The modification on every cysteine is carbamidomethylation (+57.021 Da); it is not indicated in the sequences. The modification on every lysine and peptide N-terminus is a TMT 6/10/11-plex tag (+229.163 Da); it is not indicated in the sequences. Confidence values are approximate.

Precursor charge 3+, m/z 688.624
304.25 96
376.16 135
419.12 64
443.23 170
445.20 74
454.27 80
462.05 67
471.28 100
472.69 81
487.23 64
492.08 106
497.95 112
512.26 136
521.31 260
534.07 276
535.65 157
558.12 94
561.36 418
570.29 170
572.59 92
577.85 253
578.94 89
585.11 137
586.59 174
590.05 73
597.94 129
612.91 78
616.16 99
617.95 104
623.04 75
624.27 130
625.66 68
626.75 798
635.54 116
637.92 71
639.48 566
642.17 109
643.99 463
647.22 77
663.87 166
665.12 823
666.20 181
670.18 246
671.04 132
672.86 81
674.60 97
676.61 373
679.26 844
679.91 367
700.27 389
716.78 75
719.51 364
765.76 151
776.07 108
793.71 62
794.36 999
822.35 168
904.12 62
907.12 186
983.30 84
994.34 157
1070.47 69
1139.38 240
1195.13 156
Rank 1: QLSES[+79.9663]ESSLEMDDER
Estimated confidence: favoured, 70%
Runners-up: QLS[+79.9663]ESESSLEMDDER (outside chance, 25%)
Protein match: Coiled-coil domain-containing protein 6 (CCDC6, Q16204) | Position in protein: 321-335 | Species: Homo sapiens
Ions assigned, taking the likeliest candidate: 794.36 (y6); 665.12 (y5); 626.75 (b9-H2O^2+); 700.27 (b10^2+); 534.07 (y4); 1139.38 (b8-H2O); 666.20 (y5 isotope); 443.23 (a2); 570.29 (b8-H2O^2+); 535.65 (b7^2+); 994.34 (y8); 765.76 (b11^2+); 635.54 (b9^2+); 497.95 (y8^2+); 471.28 (b2); 558.12 (b3); 983.30 (b6); 454.27 (y7^2+); 647.22 (y5-H2O); 716.78 (b11-H3PO4^2+); 445.20 (y7-H2O^2+); 1070.47 (b7); 419.12 (y3); 487.23 (b7-H3PO4^2+)

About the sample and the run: The sample material stems from Homo sapiens. Sample conditions: strain: HEK293T; material: cells; extract: phosphopeptide enrichment (Fe-NTA); fraction: 1. The enzyme used for digestion was trypsin. The spectra come from Orbitrap Fusion Lumos, and fragmentation was by CID. Low-resolution MS/MS; allow 0.5 m/z on fragment masses.